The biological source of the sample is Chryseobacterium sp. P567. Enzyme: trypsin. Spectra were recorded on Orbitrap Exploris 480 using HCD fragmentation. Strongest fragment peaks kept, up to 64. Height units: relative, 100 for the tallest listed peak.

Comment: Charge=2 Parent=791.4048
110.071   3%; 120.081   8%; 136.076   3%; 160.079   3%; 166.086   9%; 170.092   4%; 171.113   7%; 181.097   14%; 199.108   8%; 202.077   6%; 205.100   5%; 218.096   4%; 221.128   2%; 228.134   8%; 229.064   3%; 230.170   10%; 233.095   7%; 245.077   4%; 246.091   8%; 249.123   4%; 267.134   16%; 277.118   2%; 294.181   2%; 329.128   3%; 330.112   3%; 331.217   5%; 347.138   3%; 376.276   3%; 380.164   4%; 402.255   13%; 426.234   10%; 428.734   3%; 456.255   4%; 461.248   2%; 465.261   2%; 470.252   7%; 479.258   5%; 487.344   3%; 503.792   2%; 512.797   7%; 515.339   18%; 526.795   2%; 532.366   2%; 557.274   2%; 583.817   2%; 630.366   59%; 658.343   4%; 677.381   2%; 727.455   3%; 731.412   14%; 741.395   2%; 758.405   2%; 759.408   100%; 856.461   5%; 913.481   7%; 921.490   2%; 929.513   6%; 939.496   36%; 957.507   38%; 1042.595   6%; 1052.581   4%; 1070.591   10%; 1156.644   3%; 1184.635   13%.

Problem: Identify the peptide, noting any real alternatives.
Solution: (+229.16)-TAIDEPTLNMTF 99%

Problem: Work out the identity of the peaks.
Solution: 759.408 = b5; 630.366 = b4; 957.507 = b7; 939.496 = b7-18; 515.339 = b3; 267.134 = y2; 181.097 = internal PT-18; 731.412 = a5; 1184.635 = b9; 402.255 = b2; 426.234 = internal PTLN; 1070.591 = b8; 230.170 = whole tag; 166.086 = y1; 199.108 = internal PT; 228.134 = internal LN; 120.081 = imm F; 246.091 = internal NM; 171.113 = internal PT-28; 233.095 = internal MT; 1042.595 = a8; 929.513 = a7; 856.461 = b6; 205.100 = internal MT-28; 331.217 = b1; 249.123 = y2-18; 218.096 = internal NM-28; 380.164 = y3-18; 1052.581 = b8-18; 245.077 = internal DE; 347.138 = internal NMT; 487.344 = a3; 1156.644 = a9; 329.128 = internal NMT-18; 557.274 = internal PTLNM; 741.395 = b5-18

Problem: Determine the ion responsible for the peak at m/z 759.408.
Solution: mz=759.408; ion=b5; description=the first 5 residues (TAIDE), charge 1+

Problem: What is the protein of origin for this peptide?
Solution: Large ribosomal subunit assembly factor BipA (typA, A0A1Z3W174, Chryseobacterium indologenes), residues 297 to 308; it is shared, with other genes numbering 3.